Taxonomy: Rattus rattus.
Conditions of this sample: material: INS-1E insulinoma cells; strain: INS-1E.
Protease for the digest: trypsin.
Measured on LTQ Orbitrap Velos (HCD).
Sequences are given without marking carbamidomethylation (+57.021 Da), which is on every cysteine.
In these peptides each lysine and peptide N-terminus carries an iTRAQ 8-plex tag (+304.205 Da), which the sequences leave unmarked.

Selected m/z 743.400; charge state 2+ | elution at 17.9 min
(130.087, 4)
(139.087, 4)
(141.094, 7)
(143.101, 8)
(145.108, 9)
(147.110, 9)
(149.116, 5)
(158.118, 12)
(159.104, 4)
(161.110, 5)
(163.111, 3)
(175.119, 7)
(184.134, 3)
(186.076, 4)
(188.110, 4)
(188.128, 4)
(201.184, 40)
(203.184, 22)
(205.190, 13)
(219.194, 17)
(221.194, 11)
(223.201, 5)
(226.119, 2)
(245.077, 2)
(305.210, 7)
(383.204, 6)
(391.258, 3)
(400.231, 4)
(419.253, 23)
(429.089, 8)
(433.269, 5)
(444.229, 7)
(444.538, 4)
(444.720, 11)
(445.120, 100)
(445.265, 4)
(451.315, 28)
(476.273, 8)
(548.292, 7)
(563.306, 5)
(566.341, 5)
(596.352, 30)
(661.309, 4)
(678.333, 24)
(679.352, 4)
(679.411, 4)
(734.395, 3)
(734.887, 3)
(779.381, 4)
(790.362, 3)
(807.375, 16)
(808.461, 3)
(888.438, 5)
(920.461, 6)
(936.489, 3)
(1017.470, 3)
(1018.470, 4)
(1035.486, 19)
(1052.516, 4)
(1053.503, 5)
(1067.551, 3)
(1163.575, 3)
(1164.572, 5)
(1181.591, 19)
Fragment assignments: cleaved tag (305.210), a1 (391.258), b1 (419.253), y1 (451.315), b2 (476.273), b3 (563.306), y2 (566.341), b4-NH3 (661.309), b4 (678.333), precursor-H2O²⁺ (734.395), precursor-NH3²⁺ (734.887), a5 (779.381), b5 (807.375), y4 (808.461), b6 (920.461), b7-H2O (1017.470), b7 (1035.486), y7 (1067.551)
Candidates:
1. NGSDELDK - 0.99
Modified residues: only the fixed ones; Formula: C48[13C]14H104N16[15N]2O23; Calculated mass: 1484.7932 Da; Intensity explained: 27%; Stretches of unproven order: none